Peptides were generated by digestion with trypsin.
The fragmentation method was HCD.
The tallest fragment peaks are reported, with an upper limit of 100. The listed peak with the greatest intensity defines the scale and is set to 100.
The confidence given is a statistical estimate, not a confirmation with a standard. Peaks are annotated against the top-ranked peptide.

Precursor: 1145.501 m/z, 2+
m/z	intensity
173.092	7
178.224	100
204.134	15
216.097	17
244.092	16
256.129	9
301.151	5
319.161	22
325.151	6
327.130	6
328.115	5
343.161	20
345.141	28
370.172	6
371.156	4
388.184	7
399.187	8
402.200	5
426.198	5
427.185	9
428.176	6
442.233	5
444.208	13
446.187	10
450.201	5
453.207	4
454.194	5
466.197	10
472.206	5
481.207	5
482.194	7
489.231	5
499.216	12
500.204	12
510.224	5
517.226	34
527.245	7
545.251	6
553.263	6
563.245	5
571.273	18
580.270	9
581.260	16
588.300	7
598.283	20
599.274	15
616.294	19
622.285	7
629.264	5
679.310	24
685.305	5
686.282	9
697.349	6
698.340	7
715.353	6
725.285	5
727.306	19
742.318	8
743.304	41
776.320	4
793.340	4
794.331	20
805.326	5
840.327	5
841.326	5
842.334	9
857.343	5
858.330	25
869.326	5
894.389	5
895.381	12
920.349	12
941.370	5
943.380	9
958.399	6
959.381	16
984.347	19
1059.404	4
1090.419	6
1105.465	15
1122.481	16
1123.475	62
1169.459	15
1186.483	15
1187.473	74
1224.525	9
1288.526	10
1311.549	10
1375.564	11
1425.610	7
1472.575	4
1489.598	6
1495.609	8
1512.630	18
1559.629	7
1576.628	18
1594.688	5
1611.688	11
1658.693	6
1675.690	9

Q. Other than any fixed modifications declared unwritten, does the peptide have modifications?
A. Yes, specifically oxidation on M19 and deamidation on N20.

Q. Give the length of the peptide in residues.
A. Residues: 22.

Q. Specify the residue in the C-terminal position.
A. That is lysine (K).

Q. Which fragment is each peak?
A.
m/z 204.13: y2 +GK
m/z 319.16: y3 +N(deam)
m/z 466.20: y4 +M(ox)
m/z 629.26: y5 +Y
m/z 686.28: y6 +G
m/z 743.30: y7 +G
m/z 857.34: y8 +N
m/z 958.40: y9 +T
m/z 1186.48: y11 +PM
m/z 173.09: b2 +AT
m/z 388.18: b4 +TN
m/z 517.23: b5 +E
m/z 616.29: b6 +V
m/z 715.35: b7 +V
m/z 301.15: y3-18
m/z 402.20: y4-64
m/z 622.29: y6-64
m/z 840.33: y8-17
m/z 894.39: y9-64
m/z 941.37: y9-17
m/z 1122.48: y11-64
m/z 1169.46: y11-17
m/z 256.13: b3-18
m/z 370.17: b4-18
m/z 371.16: b4-17
m/z 499.22: b5-18
m/z 500.20: b5-17
m/z 598.28: b6-18
m/z 599.27: b6-17
m/z 697.35: b7-18
m/z 698.34: b7-17
m/z 489.23: a5
m/z 588.30: a6
m/z 325.15: int. NEV-18
m/z 327.13: int. TNE-18
m/z 343.16: int. NEV
m/z 345.14: int. TNE
m/z 442.23: int. NEVV
m/z 444.21: int. TNEV
m/z 446.19: int. TTNE
m/z 841.33: y8-17 isotope

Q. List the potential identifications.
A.
- ATTNEVVSNSTPMTNGGYM(ox)N(deam)GK: 0.99

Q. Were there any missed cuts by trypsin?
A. None were missed.

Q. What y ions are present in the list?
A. y2, y3, y4, y5, y6, y7, y8, y9 and y11.